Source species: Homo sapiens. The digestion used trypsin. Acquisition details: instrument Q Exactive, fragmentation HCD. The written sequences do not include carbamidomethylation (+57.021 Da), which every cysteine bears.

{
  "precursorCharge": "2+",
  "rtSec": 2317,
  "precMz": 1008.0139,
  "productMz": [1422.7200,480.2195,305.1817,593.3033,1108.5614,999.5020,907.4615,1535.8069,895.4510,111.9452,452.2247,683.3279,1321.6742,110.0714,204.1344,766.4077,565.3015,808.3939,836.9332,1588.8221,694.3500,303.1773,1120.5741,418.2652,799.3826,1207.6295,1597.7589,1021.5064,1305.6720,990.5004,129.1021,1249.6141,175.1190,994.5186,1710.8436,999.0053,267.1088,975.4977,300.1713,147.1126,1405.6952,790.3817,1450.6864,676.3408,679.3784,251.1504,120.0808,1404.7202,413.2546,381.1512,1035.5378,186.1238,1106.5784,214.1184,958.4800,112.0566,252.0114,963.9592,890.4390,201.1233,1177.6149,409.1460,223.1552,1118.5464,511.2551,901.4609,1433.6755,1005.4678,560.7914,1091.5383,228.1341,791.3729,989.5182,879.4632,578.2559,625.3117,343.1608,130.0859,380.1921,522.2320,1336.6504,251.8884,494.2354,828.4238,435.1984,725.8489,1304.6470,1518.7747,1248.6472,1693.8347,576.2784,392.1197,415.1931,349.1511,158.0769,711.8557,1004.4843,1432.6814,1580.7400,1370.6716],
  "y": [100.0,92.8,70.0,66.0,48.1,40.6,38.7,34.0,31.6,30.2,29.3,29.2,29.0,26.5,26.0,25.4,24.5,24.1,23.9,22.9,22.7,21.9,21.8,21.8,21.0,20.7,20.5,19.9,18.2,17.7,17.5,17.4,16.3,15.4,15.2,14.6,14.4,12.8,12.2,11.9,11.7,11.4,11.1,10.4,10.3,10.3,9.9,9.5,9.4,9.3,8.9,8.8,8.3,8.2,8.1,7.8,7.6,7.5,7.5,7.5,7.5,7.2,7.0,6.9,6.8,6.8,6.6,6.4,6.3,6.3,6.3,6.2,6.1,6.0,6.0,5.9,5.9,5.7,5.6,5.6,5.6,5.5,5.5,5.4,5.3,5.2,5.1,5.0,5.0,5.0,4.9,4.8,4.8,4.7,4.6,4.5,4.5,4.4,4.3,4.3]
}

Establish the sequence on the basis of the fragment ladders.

The precursor ion at m/z 1008.0139 carries charge 2+, so its neutral mass is 2014.013 Da.

y-ion series, C-terminus onward, starting at 19.018 (water plus a proton):
y1 147.1126: +128.0948 = K
y2 204.1344: +57.0218 = G
y3 305.1817: +101.0473 = T
y4 418.2652: +113.0835 = L/I
y6 679.3784: +261.1132 = a gap that may be F + N (this step gives no order)
y7 766.4077: +87.0293 = S
y8 895.4510: +129.0433 = E
y9 994.5186: +99.0676 = V
y10 1108.5614: +114.0428 = N
y11 1207.6295: +99.0681 = V
y12 1321.6742: +114.0447 = N
y13 1422.7200: +101.0458 = T
y14 1535.8069: +113.0869 = L/I
Between the last y ion and the whole peptide (MH+): 479.21 = a gap (residues unknown)

The b-ion series, read from the N-terminus, with a start of 1.007 (one proton):
b2 214.1184: +213.1111 = a gap that may be G + R, or N + V (this step gives no order)
b3 343.1608: +129.0424 = E
b4 480.2195: +137.0587 = H
b5 593.3033: +113.0838 = L/I
b6 694.3500: +101.0467 = T
b7 808.3939: +114.0439 = N
b8 907.4615: +99.0676 = V
b9 1021.5064: +114.0449 = N
b10 1120.5741: +99.0677 = V
b11 1249.6141: +129.0400 = E
b12 1336.6504: +87.0363 = S
b13 1450.6864: +114.0360 = N
b14 1597.7589: +147.0725 = F
b15 1710.8436: +113.0847 = L/I
The last b ion falls 286.17 short of MH+ minus water, which corresponds to a gap (residues unknown)

Combined: [213.1111]EHLTNVNVESNFLTGK. These steps give only the mass of each gap. L stands for leucine or isoleucine, which have the same mass.

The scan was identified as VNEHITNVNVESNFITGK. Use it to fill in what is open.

- VN: calculated 213.111, observed 213.1111
Calculated mass 2014.012 Da; observed 2014.013 Da.

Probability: 99%
Labelled peaks:
  110.0714 imm H
  120.0808 imm F
  129.1021 y1-H2O+
  130.0859 y1-NH3+
  147.1126 y1+
  186.1238 a2+
  204.1344 y2+
  214.1184 b2+
  223.1552 internal-HI-CO
  251.1504 internal-HI
  267.1088 internal-EH
  305.1817 y3+
  343.1608 b3+
  349.1511 internal-SNF
  380.1921 internal-EHI
  381.1512 internal-NEH
  418.2652 y4+
  452.2247 a4+
  480.2195 b4+
  494.2354 internal-NEHI
  511.2551 b9++
  560.7914 b10++
  576.2784 b5-NH3+
  593.3033 b5+
  625.3117 b11++
  676.3408 b6-H2O+
  679.3784 y6+
  694.3500 b6+
  725.8489 b13++
  766.4077 y7+
  790.3817 b7-H2O+
  791.3729 b7-NH3+
  799.3826 b14++
  808.3939 b7+
  828.4238 y15-NH3++
  836.9332 y15++
  879.4632 a8+
  890.4390 b8-NH3+
  895.4510 y8+
  901.4609 y16++
  907.4615 b8+
  958.4800 y17++
  994.5186 y9+
  999.0053 precursor-H2O++
  999.5020 precursor-NH3++
  1004.4843 b9-NH3+
  1021.5064 b9+
  1091.5383 y10-NH3+
  1108.5614 y10+
  1120.5741 b10+
  1207.6295 y11+
  1249.6141 b11+
  1304.6470 y12-NH3+
  1321.6742 y12+
  1336.6504 b12+
  1404.7202 y13-H2O+
  1405.6952 y13-NH3+
  1422.7200 y13+
  1432.6814 b13-H2O+
  1433.6755 b13-NH3+
  1450.6864 b13+
  1518.7747 y14-NH3+
  1535.8069 y14+
  1580.7400 b14-NH3+
  1597.7589 b14+
  1710.8436 b15+